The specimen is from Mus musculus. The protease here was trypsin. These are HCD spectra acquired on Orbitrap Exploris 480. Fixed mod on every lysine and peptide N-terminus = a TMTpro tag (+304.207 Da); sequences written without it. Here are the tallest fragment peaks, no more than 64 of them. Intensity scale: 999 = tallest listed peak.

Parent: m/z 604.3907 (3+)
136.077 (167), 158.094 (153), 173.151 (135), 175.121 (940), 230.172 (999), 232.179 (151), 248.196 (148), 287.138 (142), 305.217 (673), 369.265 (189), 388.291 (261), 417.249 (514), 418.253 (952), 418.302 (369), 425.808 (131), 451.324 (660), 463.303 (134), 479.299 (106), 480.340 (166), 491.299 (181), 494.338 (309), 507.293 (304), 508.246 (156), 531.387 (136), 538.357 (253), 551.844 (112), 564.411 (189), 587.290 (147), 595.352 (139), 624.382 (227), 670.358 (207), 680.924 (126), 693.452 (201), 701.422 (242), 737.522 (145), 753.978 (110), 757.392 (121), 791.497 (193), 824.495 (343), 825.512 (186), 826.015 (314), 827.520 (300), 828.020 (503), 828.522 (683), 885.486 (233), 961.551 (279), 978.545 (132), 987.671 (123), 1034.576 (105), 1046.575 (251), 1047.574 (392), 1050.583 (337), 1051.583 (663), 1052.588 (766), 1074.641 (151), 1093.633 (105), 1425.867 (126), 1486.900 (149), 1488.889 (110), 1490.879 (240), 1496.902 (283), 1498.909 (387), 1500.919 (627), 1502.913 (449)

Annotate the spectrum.
* 305.217 = whole tag
* 451.324 = y1
* 824.495 = y4
* 494.338 = b3^2+
* 961.551 = y5
* 624.382 = b5^2+
* 693.452 = y3
* 369.265 = b1^2+
* 564.411 = y2
* 1074.641 = y6
* 737.522 = b1
* 425.808 = b2^2+
* 680.924 = b6^2+
* 987.671 = b3

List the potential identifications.
KLHMELK
Confidence in the match: 0.99
Runners-up: -

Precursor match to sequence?
Calc. m/z 604.3846, error +10.1 ppm.

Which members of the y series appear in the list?
y1, y2, y3, y4, y5 and y6.